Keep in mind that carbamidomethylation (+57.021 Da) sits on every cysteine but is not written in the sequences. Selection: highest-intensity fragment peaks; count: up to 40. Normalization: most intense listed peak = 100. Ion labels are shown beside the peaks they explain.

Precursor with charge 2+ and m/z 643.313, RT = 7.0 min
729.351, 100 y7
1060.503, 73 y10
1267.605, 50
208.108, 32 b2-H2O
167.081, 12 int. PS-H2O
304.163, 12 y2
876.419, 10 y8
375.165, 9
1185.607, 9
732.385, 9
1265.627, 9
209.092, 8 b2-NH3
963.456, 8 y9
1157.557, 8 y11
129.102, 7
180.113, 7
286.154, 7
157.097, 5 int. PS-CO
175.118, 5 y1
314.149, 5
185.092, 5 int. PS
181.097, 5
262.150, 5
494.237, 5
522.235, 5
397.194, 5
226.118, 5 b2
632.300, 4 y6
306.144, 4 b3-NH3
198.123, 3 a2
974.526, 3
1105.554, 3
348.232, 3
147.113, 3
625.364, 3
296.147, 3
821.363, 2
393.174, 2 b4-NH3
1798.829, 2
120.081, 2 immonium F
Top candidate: QPPSFPGAAEER (very high, 99%)
Modified residues: none
Theoretical neutral mass: 1284.6099 Da
Matched intensity: 65%
Backbone bonds with an ion: 8 of 11
Residues whose order the peaks leave open: G7-E10

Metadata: Digest: trypsin. Tandem mass spectra were obtained on Orbitrap Fusion Lumos.